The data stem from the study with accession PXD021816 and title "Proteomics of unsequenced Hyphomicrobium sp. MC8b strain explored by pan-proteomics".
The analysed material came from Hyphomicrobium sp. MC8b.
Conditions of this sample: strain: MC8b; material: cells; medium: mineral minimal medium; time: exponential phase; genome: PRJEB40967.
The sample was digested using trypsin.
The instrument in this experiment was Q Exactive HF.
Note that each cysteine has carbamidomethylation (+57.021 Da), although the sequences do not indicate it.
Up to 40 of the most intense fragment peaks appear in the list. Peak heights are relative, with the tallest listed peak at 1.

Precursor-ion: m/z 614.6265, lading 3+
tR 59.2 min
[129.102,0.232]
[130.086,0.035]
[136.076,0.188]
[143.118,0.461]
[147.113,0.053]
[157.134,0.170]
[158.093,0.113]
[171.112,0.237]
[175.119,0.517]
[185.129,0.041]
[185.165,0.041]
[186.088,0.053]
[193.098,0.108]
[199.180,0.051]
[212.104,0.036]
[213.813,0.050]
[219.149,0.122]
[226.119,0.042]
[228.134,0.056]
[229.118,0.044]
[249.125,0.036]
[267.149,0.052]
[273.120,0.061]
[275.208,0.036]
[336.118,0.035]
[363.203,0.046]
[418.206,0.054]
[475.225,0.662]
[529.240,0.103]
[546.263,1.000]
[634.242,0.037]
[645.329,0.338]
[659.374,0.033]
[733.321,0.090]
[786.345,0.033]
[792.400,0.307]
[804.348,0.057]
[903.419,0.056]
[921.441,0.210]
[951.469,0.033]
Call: AVGYDSAGTVEFVAGQDR
Probability correct: 0.99
Calculated monoisotopic mass: 1840.8592 Da | Matched intensity: 77% | Backbone bonds with an ion: 8 of 17 | Observed mass: 1840.858 Da
Peaks accounted for: y5 at 546.263; y4 at 475.225; y1 at 175.119; a2 at 143.118; y6 at 645.329; y7 at 792.400; b2 at 171.112; parent++ at 921.441; Imm-Y at 136.076; y1-NH3 at 158.093; y5-NH3 at 529.240; y2-NH3 at 273.120; b9-H2O at 804.348; b10-H2O at 903.419; b3 at 228.134; y3 at 418.206; internal-GQ at 186.088; internal-VE at 229.118; internal-GYD at 336.118